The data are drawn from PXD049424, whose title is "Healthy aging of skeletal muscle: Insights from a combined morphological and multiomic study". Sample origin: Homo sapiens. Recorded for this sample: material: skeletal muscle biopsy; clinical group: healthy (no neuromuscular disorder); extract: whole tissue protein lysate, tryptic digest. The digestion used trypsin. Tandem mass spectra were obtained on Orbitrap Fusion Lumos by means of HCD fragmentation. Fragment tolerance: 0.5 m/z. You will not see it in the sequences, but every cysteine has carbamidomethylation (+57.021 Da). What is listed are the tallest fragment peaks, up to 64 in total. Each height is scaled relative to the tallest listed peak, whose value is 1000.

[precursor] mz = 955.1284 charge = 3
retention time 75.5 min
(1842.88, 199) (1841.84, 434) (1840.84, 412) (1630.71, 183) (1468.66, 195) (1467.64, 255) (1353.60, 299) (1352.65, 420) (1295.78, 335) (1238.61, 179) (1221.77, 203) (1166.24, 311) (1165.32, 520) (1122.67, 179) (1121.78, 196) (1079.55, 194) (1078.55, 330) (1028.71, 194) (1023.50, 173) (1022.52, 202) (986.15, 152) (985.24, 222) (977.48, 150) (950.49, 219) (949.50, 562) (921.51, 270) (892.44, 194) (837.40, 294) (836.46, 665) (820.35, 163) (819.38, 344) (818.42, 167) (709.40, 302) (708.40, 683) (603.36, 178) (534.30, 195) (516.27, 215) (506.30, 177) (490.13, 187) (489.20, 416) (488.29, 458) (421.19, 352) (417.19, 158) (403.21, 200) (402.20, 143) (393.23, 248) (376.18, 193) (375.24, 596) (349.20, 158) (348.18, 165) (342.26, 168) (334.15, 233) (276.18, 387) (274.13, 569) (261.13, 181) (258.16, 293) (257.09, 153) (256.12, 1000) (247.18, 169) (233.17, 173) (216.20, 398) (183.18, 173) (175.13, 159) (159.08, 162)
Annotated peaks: {"159.08": "Imm-W", "175.13": "b2+", "256.12": "b3-H2O+", "258.16": "y2-H2O+", "274.13": "b3+", "276.18": "y2+", "375.24": "y3+", "376.18": "y3+ M+1", "393.23": "a4+", "403.21": "b4-H2O+", "421.19": "b4+", "488.29": "y4+", "506.30": "a5+", "516.27": "b5-H2O+", "534.30": "b5+", "603.36": "b6-H2O+", "708.40": "y6+", "709.40": "y6+ M+1", "818.42": "y7-H2O+", "819.38": "y7-NH3+", "820.35": "y7-NH3+ M+1", "836.46": "y7+", "837.40": "y7+ M+1", "949.50": "y8+", "950.49": "y8+ M+1", "985.24": "y17++", "1022.52": "b9+", "1028.71": "y18++", "1078.55": "y9+", "1079.55": "y9+ M+1", "1121.78": "y19++", "1165.32": "y20++", "1221.77": "y21++", "1238.61": "y10+", "1352.65": "y12+", "1353.60": "y12+ M+1", "1467.64": "y13+", "1468.66": "y13+ M+1", "1630.71": "y14+", "1840.84": "y16+", "1841.84": "y16+ M+1"}
Sequence: SSVFLSWSKPIYDGGCEIQGYIVEK as its M+1 isotope
How sure: more likely than not